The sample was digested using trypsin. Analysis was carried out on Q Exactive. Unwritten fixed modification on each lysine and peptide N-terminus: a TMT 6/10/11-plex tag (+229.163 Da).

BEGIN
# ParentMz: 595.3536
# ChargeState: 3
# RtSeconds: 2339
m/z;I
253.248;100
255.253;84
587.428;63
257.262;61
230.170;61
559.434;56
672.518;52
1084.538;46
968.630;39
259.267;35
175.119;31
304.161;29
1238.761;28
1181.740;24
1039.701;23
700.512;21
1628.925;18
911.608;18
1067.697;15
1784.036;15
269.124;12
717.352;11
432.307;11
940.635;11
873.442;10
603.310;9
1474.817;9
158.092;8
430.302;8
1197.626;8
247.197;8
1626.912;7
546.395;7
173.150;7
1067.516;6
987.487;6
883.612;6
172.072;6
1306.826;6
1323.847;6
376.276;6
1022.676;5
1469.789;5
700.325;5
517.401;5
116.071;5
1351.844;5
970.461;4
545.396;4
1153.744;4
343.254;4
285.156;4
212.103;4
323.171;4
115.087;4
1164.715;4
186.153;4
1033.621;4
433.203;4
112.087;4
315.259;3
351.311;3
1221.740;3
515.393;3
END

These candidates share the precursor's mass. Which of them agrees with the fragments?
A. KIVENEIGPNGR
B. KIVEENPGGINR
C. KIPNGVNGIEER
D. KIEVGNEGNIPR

Choice C, KIPNGVNGIEER. b and y ions that find a matching peak: 5 for A, 5 for B, 17 for C and 5 for D.

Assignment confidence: 0.99
Fragment annotation: 112.087: immonium R-NH3, 158.092: y1-NH3, 172.072: internal-NG, 175.119: y1, 212.103: internal-PN, 230.170: whole tag, 269.124: internal-PNG, 285.156: internal-NGI, 304.161: y2, 433.203: y3, 559.434: a1, 587.428: b1, 603.310: y5, 672.518: a2, 700.325: y6-NH3, 700.512: b2, 717.352: y6, 873.442: y8, 883.612: a4, 911.608: b4, 940.635: a5, 968.630: b5, 970.461: y9-NH3, 987.487: y9, 1039.701: a6, 1067.516: y10-NH3, 1067.697: b6, 1084.538: y10, 1153.744: a7, 1164.715: b7-NH3, 1181.740: b7, 1197.626: y11, 1221.740: b8-NH3, 1238.761: b8, 1323.847: a9, 1351.844: b9, 1784.036: precursor